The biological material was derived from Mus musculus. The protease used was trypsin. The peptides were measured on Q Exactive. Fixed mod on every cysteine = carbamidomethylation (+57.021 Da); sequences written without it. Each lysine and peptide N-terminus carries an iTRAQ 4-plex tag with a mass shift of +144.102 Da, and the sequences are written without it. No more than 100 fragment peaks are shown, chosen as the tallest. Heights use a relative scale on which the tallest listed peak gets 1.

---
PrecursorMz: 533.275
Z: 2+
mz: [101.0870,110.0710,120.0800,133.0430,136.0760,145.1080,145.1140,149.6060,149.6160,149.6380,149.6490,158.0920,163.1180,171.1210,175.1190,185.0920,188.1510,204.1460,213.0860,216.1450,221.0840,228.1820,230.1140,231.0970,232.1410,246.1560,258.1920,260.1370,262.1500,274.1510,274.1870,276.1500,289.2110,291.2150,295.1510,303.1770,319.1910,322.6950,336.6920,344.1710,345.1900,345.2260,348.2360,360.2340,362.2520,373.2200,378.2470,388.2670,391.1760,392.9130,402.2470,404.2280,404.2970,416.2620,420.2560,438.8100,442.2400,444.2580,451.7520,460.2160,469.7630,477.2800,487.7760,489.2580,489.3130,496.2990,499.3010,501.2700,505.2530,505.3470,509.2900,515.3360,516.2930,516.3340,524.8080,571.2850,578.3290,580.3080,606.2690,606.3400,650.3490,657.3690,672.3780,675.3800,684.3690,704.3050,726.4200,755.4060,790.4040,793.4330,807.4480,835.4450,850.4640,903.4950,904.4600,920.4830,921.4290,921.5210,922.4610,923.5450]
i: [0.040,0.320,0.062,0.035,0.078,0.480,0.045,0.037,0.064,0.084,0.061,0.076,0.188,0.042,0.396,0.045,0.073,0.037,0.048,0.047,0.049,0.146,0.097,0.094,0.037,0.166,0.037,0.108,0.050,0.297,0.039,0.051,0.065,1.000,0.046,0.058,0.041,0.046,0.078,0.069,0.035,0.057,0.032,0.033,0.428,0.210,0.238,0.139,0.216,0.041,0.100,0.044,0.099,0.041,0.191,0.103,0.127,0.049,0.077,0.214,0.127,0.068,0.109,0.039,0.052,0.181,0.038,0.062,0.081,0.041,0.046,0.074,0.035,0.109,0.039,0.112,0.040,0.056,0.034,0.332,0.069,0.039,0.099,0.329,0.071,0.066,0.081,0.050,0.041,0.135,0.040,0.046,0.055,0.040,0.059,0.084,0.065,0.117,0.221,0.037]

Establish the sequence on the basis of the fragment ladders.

The precursor at m/z 533.275 with charge 2+ has a neutral mass of 1064.535 Da.

y ions, from the C-terminus, starting at water plus a proton (19.018):
y1 291.2150: +272.1972 = K(+144.10)
y2 362.2520: +71.0370 = A
y3 477.2800: +115.0280 = D
y4 578.3290: +101.0490 = T
y5 675.3800: +97.0510 = P
y6 790.4040: +115.0240 = D
Between the last y ion and the whole peptide (MH+): 275.14 = M with the terminal +144.10

b series read N-terminus first; origin at a proton (1.007):
b1 276.1500: +275.1427 = M with the terminal +144.10
b2 391.1760: +115.0260 = D
b ion 704.3050: +313.1290 = a gap that this step does not resolve
Step from the final b ion to the whole peptide (MH+ - H2O): 343.23 = a gap consistent with A + K(+144.10)

MDPTDAK, calculated mass 1064.542 Da, is the peptide that was matched.

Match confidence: very high
Peak annotations:
145.1080 → whole tag
274.1870 → y1-NH3
276.1500 → b1
291.2150 → y1
345.2260 → y2-NH3
362.2520 → y2
391.1760 → b2
477.2800 → y3
578.3290 → y4
657.3690 → y5-H2O
675.3800 → y5
704.3050 → b5
790.4040 → y6